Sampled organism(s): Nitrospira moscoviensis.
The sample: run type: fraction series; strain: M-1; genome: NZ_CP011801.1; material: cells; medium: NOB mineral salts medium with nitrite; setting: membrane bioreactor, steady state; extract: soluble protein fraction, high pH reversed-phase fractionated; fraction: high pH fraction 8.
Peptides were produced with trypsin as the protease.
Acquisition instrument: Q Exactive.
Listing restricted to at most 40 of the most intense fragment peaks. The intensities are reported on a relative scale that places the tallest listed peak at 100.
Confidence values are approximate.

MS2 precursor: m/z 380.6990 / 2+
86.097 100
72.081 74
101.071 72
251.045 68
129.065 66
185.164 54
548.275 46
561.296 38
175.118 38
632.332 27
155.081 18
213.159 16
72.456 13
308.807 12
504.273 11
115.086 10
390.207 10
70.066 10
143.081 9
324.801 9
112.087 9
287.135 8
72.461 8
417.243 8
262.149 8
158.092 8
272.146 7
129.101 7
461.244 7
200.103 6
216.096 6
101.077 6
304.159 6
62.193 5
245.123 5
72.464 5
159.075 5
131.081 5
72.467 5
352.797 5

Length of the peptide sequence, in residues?
Its length is 8 residues.

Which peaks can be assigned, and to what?
86.097 [immonium L/I], 101.071 [a_2], 129.065 [b_2], 561.296 [y_5], 175.118 [y_1], 632.332 [y_6], 504.273 [y_4], 115.086 [int(AA-CO)], 143.081 [int(AA)], 112.087 [immonium R-NH3], 287.135 [y_2-NH3], 417.243 [y_3], 158.092 [y_1-NH3], 272.146 [y_5-H2O^2], 200.103 [b_3], 216.096 [int(AGS)], 304.159 [y_2]

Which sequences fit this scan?
1) GAAGSLER: 99%

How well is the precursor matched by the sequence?
The error is -5.3 ppm, given a calculated m/z of 380.7010.